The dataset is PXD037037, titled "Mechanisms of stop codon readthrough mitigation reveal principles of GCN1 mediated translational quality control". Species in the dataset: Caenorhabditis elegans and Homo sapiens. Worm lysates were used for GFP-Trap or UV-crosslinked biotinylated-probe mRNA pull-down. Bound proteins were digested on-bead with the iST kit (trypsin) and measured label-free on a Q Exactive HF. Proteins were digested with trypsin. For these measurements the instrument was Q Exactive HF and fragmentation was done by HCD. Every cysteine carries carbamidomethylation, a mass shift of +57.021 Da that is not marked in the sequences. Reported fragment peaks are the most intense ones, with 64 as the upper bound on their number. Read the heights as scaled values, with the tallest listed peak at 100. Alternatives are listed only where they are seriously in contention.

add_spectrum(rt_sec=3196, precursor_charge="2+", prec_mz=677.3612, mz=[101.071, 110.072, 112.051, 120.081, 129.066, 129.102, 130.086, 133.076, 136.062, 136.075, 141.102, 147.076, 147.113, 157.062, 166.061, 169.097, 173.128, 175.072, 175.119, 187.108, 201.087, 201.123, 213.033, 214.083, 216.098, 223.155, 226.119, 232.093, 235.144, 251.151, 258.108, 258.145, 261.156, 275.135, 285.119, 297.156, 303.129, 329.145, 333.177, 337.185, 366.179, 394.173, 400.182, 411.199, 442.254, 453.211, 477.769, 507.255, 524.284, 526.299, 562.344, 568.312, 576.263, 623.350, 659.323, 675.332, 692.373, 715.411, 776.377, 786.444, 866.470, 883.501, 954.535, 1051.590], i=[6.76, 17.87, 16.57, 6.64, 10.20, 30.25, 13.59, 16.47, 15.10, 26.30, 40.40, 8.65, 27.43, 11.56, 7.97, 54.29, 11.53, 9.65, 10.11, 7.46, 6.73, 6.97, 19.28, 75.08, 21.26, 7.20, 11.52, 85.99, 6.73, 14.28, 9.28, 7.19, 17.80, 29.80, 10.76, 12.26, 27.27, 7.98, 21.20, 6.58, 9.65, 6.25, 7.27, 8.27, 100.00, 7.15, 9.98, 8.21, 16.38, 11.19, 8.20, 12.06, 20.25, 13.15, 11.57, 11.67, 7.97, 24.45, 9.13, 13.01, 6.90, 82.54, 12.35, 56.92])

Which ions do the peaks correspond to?
y1 +K at 147.113, y2 +N at 261.156, y7 at 715.411, y8 +A at 786.444, y9 +P at 883.501, y9++ at 442.254, y10 +A at 954.535, y10++ at 477.769, y11 +P at 1051.590, y11++ at 526.299, b2 +SS at 175.072, b3 +G at 232.093, b4 +A at 303.129, b5 +P at 400.182, y1-H2O at 129.102, y1-NH3 at 130.086, y9-NH3 at 866.470, b2-H2O at 157.062, b3-H2O at 214.083, b4-H2O at 285.119, b6-H2O at 453.211, a2 at 147.076, a4 at 275.135, int(GA-CO) at 101.071, int(GA) at 129.066, int(AP-CO) at 141.102, int(AP) at 169.097, int(SGA) at 216.098, int(GAP) at 226.119, int(GAPA) at 297.156, int(APAP) at 337.185, int(PAGAN) at 411.199, int(PAGANL) at 524.284

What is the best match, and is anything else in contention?
SSGAPAPAGANLVNK, probability 0.99

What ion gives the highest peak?
m/z 442.254 is due to y9++, that is, the last 9 residues (PAGANLVNK), charge 2+.

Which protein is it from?
Uncharacterized protein (CELE_Y46G5A.14, Q9U2F4, Caenorhabditis elegans), residues 38 to 52.

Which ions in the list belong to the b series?
b2, b3, b4 and b5.